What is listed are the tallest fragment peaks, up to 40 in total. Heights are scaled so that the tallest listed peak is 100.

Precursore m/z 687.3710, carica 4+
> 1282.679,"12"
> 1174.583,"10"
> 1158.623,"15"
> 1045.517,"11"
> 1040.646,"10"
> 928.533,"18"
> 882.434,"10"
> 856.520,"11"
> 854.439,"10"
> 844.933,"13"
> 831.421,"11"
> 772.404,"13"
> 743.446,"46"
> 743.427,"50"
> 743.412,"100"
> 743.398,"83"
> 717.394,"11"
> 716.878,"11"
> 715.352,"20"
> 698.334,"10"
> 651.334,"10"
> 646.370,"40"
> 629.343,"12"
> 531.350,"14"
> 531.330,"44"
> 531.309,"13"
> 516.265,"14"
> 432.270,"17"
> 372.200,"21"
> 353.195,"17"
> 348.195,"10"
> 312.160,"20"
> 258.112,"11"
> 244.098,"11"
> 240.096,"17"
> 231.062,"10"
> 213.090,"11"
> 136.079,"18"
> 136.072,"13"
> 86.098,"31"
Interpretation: EQLYQAIFHAVDQYLALPDVSLGR
Chance of being right: 60%
Not ruled out: none in contention
Observed mass: 2745.455 Da
Fragment annotation: y(5)+ at 531.330, y(7)+ at 743.398, y(7)++ at 372.200, b(2)+ at 258.112, b(2)-H2O+ at 240.096, b(6)-H2O+ at 715.352, b(11)-H2O+ at 1282.679, internal YLA at 348.195, immonium L/I at 86.098

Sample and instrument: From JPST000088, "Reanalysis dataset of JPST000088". The sample comes from Homo sapiens. The sample was digested using trypsin. Analysis was carried out on TripleTOF 5600.